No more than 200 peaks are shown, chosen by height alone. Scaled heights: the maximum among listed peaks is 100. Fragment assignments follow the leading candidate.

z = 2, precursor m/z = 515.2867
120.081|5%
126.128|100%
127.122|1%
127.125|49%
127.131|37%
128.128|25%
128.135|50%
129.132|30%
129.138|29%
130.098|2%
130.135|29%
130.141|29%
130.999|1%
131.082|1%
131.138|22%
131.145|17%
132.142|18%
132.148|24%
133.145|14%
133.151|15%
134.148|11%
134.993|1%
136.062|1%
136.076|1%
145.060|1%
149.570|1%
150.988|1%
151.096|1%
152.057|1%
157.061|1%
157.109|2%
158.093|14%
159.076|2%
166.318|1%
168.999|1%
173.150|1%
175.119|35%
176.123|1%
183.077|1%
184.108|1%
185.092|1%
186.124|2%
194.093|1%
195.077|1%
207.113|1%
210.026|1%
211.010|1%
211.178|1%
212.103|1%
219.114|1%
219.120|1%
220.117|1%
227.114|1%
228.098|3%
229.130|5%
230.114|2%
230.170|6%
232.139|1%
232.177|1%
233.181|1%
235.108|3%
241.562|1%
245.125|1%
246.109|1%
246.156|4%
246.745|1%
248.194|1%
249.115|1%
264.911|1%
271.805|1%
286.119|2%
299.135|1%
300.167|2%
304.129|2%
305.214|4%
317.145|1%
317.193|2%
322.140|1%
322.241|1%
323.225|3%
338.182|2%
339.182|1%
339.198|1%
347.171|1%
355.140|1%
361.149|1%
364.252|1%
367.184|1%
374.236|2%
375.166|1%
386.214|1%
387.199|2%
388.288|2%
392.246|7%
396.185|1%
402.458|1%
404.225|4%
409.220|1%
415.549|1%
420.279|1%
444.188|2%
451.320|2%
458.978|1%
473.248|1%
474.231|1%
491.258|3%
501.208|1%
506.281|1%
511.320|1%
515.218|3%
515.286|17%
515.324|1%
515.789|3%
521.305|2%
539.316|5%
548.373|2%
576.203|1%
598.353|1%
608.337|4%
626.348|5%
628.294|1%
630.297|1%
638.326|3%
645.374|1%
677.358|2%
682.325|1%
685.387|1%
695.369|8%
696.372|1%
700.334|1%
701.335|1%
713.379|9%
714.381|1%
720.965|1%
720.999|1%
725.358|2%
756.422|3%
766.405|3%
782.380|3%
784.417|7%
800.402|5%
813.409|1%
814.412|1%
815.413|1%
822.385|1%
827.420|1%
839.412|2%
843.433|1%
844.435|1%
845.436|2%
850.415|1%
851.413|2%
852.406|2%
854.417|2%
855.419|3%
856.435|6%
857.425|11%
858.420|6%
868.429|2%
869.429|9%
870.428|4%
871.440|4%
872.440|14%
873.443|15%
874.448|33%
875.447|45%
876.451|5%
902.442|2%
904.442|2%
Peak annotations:
120.08 imm. F
126.13 tag reporter
127.12 tag reporter
127.13 tag reporter
127.13 tag reporter
128.13 tag reporter
128.14 tag reporter
129.13 tag reporter
129.14 tag reporter
130.14 tag reporter
130.14 tag reporter
131.14 tag reporter
131.15 tag reporter
132.14 tag reporter
132.15 tag reporter
133.15 tag reporter
133.15 tag reporter
134.15 tag reporter
157.11 y1-H2O
158.09 y1-NH3
175.12 y1
176.12 y1 13C
212.10 SAA-H2O internal
228.10 SSA-H2O internal
229.13 y2-NH3
230.11 SAA internal
246.11 SSA internal
246.16 y2
300.17 y3-NH3
304.13 FSS-H2O internal
305.21 whole tag
317.15 SSAA internal
317.19 y3
322.14 FSS internal
364.25 a1
386.21 y4-H2O
387.20 y4-NH3
392.25 b1
404.23 y4
473.25 y5-H2O
474.23 y5-NH3
491.26 y5
506.28 precursor-H2O++
511.32 a2
515.29 precursor++
515.79 precursor++ 13C
521.31 b2-H2O
539.32 b2
598.35 a3
608.34 b3-H2O
626.35 b3
638.33 y6
685.39 a4
695.37 b4-H2O
696.37 b4-H2O 13C
713.38 b4
714.38 b4 13C
756.42 a5
766.41 b5-H2O
784.42 b5
Sequence: [+304.2071]-SFSSAAR
ID confidence: almost certain, 99%
Not ruled out: none
Mods: a TMTpro tag on the N-terminus
Precursor error: +1.3 ppm
Matched intensity: 71%
Bonds covered: 6 of 6
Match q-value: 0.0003
Species: Mus musculus
Observed mass: 1028.559 Da
Order not shown by the fragments: none

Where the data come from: Sample origin: Mus musculus. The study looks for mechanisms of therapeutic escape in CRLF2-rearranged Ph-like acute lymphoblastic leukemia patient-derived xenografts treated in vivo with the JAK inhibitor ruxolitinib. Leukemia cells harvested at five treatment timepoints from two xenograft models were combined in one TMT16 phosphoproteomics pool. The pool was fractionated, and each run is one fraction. Digestion: trypsin. Fragmentation: HCD; instrument: Q Exactive HF.